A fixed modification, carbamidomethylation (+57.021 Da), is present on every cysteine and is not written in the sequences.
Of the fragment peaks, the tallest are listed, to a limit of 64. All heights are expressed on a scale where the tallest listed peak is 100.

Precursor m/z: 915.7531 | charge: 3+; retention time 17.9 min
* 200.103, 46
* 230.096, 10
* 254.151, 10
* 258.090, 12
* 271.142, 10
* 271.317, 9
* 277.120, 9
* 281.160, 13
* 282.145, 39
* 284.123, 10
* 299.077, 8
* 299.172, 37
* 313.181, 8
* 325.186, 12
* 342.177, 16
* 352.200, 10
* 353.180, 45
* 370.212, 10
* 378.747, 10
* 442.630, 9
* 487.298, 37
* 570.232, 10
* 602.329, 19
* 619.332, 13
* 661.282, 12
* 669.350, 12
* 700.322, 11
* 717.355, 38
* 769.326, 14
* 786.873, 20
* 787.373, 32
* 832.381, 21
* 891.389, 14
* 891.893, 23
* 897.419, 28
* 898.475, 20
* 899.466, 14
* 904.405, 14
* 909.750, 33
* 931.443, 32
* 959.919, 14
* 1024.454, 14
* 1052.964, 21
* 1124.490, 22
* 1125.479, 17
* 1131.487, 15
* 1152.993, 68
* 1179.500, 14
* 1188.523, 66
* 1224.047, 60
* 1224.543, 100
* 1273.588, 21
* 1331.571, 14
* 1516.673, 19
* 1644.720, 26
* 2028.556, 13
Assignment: QAVAAGGSGGAHHGAGGAGGGNDVDDDLQAR
Confidence: 99%
Alternatives: nothing close
Modified residues: none; Molecular formula: C108H169N41O44; Calculated mass: 2744.2247 Da; Bond coverage: 15 of 30; Stretches of unproven order: Q1-A2, G7-A11, G14-A15, G16-A18, G19-D23, L28-R31
Peak identities:
- y28^2+ isotope, 1224.543
- y26^2+, 1152.993
- y27^2+, 1188.523
- y28^2+, 1224.047
- b2, 200.103
- b4-NH3, 353.180
- b3-NH3, 282.145
- y6, 717.355
- b3, 299.172
- y4, 487.298
- p-H2O^3+, 909.750
- y8, 931.443
- y18, 1644.720
- y19^2+ isotope, 891.893
- y25^2+, 1124.490
- y7, 832.381
- y29^2+, 1273.588
- y5, 602.329
- y16, 1516.673
- y20^2+, 959.919
- y27-H2O^2+, 1179.500
- y19^2+, 891.389
- y13, 1331.571
- b3-H2O, 281.160
- y6-NH3, 700.322
- b4-H2O, 352.200
- b4, 370.212

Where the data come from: Proteolytic enzyme: trypsin. Which fragmentation method? HCD.